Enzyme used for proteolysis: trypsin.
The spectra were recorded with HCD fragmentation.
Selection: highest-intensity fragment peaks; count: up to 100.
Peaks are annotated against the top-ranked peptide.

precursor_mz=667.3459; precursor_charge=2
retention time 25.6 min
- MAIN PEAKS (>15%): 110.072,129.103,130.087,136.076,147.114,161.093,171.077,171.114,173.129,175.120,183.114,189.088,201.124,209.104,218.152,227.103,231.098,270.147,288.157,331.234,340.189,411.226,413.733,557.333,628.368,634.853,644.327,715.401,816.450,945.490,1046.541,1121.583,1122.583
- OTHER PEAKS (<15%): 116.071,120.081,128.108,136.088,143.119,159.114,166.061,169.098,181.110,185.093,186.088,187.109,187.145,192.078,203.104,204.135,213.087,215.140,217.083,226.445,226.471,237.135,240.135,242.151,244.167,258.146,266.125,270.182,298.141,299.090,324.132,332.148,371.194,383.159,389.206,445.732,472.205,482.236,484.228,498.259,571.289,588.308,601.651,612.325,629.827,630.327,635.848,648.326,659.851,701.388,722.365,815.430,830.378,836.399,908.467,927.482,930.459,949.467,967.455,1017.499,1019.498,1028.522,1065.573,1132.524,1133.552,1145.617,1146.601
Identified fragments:
147.114,y1
218.152,y2
331.234,y3
557.333,y5
628.368,y6
715.401,y7
816.450,y8
945.490,y9
1046.541,y10
1145.617,y11
189.088,b2
288.157,b3
389.206,b4
129.103,y1-H2O
130.087,y1-NH3
201.124,y2-NH3
927.482,y9-H2O
1028.522,y10-H2O
171.077,b2-H2O
270.147,b3-H2O
371.194,b4-H2O
161.093,a2
159.114,internal-SV-CO
169.098,internal-AP
187.109,internal-SV
203.104,internal-TE-CO
213.087,internal-TE-H2O
227.103,internal-PE
231.098,internal-TE
298.141,internal-APE
332.148,internal-TET
340.189,internal-PEL
411.226,internal-APEL
What it could be:
1. TSVTETSAPELAK 0.99
Modifications: none
Molecular formula: C56H96N14O23
Monoisotopic mass: 1332.6773 Da
Precursor error: -0.0 ppm
Cleavages seen: 10 of 12
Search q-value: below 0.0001
Observed mass: 1332.677 Da
Residues whose order the peaks leave open: T1-S2, P9-E10